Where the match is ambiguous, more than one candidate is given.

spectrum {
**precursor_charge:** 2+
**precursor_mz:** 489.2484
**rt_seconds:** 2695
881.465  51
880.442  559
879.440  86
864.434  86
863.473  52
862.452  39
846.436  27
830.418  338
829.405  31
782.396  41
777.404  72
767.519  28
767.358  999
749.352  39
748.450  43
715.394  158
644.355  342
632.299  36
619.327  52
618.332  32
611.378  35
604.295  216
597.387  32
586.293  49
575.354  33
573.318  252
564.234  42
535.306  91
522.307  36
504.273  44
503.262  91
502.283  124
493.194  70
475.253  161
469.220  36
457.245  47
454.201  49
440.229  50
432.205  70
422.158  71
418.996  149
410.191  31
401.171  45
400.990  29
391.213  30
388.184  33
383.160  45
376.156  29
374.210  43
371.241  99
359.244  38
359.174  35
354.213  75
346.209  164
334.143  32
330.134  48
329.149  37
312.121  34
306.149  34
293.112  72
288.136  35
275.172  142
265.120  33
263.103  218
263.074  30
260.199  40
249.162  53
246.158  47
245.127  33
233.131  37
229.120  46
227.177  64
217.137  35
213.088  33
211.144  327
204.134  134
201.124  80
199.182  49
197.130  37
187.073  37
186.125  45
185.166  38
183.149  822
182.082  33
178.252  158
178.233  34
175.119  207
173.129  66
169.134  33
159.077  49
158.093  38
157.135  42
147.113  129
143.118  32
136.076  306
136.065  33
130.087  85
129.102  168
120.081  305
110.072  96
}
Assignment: FDAAAMPVR, confident, 99%
Modified residues: none | Molecular formula: C43H68N12O12S | Error: +2.3 ppm | Intensity explained: 22% | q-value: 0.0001 | Taxon: Moorella thermoacetica | Neutral mass: 976.482 Da | Stretches of unproven order: P7-V8
Peak annotations: F immonium = 120.081, y1-NH3 = 158.093, y1 = 175.119, b2 = 263.103, a3 = 306.149, int. DAAA = 329.149, b3 = 334.143, y3-NH3 = 354.213, y3 = 371.241, y4 = 502.283, y5 = 573.318, y6 = 644.355, y7 = 715.394, y8 = 830.418

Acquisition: Sample from Moorella thermoacetica ATCC 39073. The sample: strain: ATCC 39073. Peptides were produced with trypsin as the protease. The instrument was Orbitrap Fusion Lumos, and the fragmentation method was HCD.